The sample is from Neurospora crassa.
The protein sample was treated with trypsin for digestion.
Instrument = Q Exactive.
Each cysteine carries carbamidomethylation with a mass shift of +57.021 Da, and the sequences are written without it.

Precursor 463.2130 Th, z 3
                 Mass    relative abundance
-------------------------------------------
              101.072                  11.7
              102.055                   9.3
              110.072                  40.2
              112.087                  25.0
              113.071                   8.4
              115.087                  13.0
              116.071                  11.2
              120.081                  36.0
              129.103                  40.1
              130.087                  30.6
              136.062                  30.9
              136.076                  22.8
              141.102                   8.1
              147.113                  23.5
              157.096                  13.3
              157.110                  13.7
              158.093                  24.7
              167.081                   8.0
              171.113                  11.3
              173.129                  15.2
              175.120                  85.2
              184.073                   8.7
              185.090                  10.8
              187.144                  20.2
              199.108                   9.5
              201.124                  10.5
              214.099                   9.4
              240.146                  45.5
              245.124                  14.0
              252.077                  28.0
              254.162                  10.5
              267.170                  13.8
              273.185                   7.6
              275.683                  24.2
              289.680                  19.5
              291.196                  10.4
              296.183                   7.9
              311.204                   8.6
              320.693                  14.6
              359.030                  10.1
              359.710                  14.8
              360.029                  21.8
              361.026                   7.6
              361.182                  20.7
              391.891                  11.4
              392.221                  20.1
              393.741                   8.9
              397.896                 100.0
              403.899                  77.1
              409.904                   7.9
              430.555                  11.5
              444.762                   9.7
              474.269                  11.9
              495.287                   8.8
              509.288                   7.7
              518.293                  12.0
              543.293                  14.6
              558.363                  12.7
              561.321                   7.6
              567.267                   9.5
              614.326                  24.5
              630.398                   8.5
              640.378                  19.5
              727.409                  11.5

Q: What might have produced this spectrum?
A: RRPS(ph)VAS(ph)LGER
Assignment confidence: almost certain, 99%

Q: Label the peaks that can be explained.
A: 175.120 y1 | 240.146 b4-H3PO4²⁺ | 112.087 immonium R-NH3 | 158.093 y1-NH3 | 614.326 y6-H3PO4 | 361.182 y3 | 289.680 b5-H3PO4²⁺ | 543.293 y5-H3PO4 | 157.110 b2²⁺ | 474.269 y4 | 430.555 parent-H3PO4³⁺ | 567.267 y10-H3PO4²⁺ | 102.055 immonium E | 296.183 b2-NH3

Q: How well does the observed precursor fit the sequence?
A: m/z calculated: 463.2130. Resulting error: +0.1 ppm.

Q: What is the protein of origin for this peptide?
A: Serine/threonine protein kinase (stk-46, V5IPB8), residues 212 to 222.